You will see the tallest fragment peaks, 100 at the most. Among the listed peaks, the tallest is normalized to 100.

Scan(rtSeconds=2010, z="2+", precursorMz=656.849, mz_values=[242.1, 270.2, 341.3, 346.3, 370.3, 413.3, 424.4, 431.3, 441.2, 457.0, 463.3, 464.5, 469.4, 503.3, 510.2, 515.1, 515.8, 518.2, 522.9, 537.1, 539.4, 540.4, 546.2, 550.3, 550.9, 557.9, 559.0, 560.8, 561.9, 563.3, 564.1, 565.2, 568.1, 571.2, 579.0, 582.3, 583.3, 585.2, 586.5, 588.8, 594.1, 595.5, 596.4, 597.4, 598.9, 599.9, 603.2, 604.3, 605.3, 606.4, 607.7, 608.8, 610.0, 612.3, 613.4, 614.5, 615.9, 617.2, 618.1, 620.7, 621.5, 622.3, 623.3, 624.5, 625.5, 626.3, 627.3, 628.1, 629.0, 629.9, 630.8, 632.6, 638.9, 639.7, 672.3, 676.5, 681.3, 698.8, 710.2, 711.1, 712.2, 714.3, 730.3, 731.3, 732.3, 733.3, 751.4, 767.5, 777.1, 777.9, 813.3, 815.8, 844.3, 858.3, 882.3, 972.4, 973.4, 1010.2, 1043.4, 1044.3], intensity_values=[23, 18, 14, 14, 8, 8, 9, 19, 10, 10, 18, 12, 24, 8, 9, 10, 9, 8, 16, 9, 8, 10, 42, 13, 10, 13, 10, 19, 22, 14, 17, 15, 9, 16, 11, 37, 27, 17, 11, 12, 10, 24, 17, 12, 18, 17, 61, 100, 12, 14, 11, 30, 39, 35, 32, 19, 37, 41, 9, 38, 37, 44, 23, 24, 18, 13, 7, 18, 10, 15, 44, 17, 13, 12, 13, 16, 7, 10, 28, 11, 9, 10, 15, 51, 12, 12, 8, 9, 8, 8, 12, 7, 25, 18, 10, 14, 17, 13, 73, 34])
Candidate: [Carbamidomethyl]-LVAQLQGDQQR
Match confidence: 0.65
Could also be: none found
Observed mass: 1311.683 Da
Ion assignments: 1043.4 [y9]; 603.2 [y5]; 731.3 [y6]; 546.2 [y4]; 582.3 [b5]; 1044.3 [y9 13C]; 844.3 [y7]; 242.1 [a2]; 431.3 [y3]; 270.2 [b2]; 585.2 [y5-H2O]; 341.3 [b3]; 972.4 [y8]; 732.3 [y6 13C]; 882.3 [b8]; 441.2 [a4]; 413.3 [y3-H2O]

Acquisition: Sampled organism(s): Pseudomonas putida KT2440. Pull-down eluates or isolated PHA granules run briefly on SDS-PAGE, two gel slices trypsin-digested; nanoLC on Acclaim PepMap C18 (110 min gradient), LTQ-Orbitrap Velos positive mode, top-15 CID. Experimental condition: strain: KT2440; material: PHA granules; medium: M63 nitrogen-limited minimal medium with 15 mM sodium octanoate; time: 24 hours; extract: glycerol gradient granule isolation. Proteins were subjected to digestion with trypsin. MS/MS on LTQ Orbitrap Velos, fragmentation by CID. Fragment masses are of low resolution, good to about 0.5 m/z.